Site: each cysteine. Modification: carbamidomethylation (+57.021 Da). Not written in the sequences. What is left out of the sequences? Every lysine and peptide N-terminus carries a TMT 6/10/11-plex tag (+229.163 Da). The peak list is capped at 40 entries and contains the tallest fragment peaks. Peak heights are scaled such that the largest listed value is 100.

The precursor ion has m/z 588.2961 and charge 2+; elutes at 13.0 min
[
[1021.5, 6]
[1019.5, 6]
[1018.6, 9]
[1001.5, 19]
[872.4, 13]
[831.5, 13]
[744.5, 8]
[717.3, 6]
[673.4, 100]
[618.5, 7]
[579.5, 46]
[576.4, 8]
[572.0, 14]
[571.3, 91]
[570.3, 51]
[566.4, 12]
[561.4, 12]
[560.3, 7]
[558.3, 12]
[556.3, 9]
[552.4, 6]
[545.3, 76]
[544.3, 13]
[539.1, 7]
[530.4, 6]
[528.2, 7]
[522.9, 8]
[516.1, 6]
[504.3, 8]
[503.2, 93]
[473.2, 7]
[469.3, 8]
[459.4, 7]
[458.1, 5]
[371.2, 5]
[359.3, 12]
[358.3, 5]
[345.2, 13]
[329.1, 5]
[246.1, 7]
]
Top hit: DNVDAQER 99%
Chemical formula: C44[13C]4H79N14[15N]O19 | Precursor error: -0.4 ppm | Intensity explained: 47% | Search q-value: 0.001 | Source protein: Zinc finger protein 106 (ZNF106, Q9H2Y7) | Taxon: Homo sapiens | Observed mass: 1174.578 Da | Stretches of unproven order: none
Peak labels:
* 345.2 = b1
* 359.3 = y6²⁺
* 459.4 = b2
* 503.2 = y4
* 504.3 = y4 iso1
* 530.4 = a3
* 558.3 = b3
* 579.5 = p-H2O²⁺
* 673.4 = b4
* 717.3 = y6
* 744.5 = b5
* 831.5 = y7
* 872.4 = b6
* 1001.5 = b7

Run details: The analysed material came from Homo sapiens. Recorded for this sample: fraction: 2. The proteins underwent trypsin digestion. Acquisition details: instrument Orbitrap Fusion Lumos, fragmentation CID. Expect fragment mass errors of up to 0.5 m/z.